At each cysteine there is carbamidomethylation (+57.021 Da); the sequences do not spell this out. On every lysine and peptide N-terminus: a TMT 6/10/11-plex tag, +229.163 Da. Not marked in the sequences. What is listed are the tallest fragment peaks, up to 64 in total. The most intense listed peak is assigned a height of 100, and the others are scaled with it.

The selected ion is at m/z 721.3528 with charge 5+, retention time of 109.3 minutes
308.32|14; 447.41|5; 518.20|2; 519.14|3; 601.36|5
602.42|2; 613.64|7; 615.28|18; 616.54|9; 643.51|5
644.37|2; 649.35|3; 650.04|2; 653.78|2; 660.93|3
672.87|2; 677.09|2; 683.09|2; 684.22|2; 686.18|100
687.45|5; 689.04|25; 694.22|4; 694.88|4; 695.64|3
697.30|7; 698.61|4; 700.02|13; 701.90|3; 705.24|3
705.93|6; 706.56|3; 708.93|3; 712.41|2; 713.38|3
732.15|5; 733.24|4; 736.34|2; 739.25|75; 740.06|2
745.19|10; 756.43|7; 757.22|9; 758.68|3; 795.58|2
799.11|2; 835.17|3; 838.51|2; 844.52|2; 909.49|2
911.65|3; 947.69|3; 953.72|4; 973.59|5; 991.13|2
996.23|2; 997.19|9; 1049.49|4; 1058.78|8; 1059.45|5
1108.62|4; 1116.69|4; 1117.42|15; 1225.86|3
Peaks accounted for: 308.32 [y_4++], 447.41 [y_2], 615.28 [y_4], 660.93 [b_11-H3PO4++], 686.18 [y_12++], 745.19 [b_13-H3PO4++], 795.58 [b_14-H3PO4++], 838.51 [b_6], 1116.69 [b_20-H3PO4++], 1117.42 [b_19++]
Peptide call: SAT[+79.9663]PATDGRAT[+79.9663]PATEESTVPATQSSALPAAK
Probability: 0.45
Could also be: S[+79.9663]ATPATDGRAT[+79.9663]PATEESTVPATQSSALPAAK [0.15]; S[+79.9663]AT[+79.9663]PATDGRATPATEESTVPATQSSALPAAK [0.10]; SATPAT[+79.9663]DGRAT[+79.9663]PATEESTVPATQSSALPAAK [0.05]; something else [0.25]
These differ only in where the modification sits.
Precursor neutral mass: 3601.728 Da

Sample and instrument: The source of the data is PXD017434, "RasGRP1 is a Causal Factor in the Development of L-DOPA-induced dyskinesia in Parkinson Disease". The specimen is from Mus musculus. Experimental condition: material: striatum; treatment: L-DOPA; extract: phosphopeptide enrichment (Fe-NTA). Proteolytic enzyme: trypsin. Note that the data were acquired on Orbitrap Fusion with CID fragmentation. Fragment masses are of low resolution, good to about 0.5 m/z.